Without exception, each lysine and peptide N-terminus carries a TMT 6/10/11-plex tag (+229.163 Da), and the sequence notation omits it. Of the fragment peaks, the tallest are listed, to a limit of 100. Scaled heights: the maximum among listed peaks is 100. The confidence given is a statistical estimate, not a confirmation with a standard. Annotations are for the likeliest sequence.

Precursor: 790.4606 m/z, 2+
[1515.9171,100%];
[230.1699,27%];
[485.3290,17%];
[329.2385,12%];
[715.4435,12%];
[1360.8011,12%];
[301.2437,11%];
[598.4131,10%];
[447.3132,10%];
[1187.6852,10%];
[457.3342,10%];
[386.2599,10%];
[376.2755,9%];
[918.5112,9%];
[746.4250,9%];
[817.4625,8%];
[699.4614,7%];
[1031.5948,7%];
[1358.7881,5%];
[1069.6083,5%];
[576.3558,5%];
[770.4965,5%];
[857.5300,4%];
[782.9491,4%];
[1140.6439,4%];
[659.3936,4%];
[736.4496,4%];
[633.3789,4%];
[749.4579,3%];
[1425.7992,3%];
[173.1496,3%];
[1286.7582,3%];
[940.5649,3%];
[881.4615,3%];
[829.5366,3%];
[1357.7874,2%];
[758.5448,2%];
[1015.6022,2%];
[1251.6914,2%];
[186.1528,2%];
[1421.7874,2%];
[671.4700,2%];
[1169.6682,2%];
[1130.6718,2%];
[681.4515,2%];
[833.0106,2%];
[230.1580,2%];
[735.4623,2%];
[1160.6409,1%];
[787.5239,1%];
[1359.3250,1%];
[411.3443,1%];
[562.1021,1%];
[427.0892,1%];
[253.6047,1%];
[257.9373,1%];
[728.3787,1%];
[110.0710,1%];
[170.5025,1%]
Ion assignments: whole tag (230.1699) | b3 (485.3290) | b1 (329.2385) | a1 (301.2437) | b4 (598.4131) | y2 (447.3132) | y10-CH4SO (1187.6852) | a3 (457.3342) | b2 (386.2599) | y1 (376.2755) | y7-CH4SO (918.5112) | y5-CH4SO (746.4250) | y6-CH4SO (817.4625) | b5 (699.4614) | y8-CH4SO (1031.5948) | b9-CH4SO (1069.6083) | y3 (576.3558) | b6 (770.4965) | b7 (857.5300) | b10-CH4SO (1140.6439) | y4-CH4SO (659.3936) | b8-CH4SO (940.5649) | y6 (881.4615) | a7 (829.5366) | y10 (1251.6914) | a5 (671.4700) | b5-H2O (681.4515)
Call: VGVLTASM(ox)EAK
Match probability: 99%
Modified residues: oxidation on M8
Chemical formula: C63[13C]8H124N14[15N]2O21S
Monoisotopic mass: 1578.9057 Da
Precursor error: +0.6 ppm
Explained intensity: 53%
Bonds covered: 10 of 10
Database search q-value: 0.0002
Precursor neutral mass: 1578.907 Da

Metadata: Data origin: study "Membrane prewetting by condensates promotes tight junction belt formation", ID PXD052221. Taxonomy: Canis lupus familiaris. Sample details: strain: MDCK-II. The enzyme used for digestion was trypsin. Note that the instrument was Orbitrap Fusion Lumos.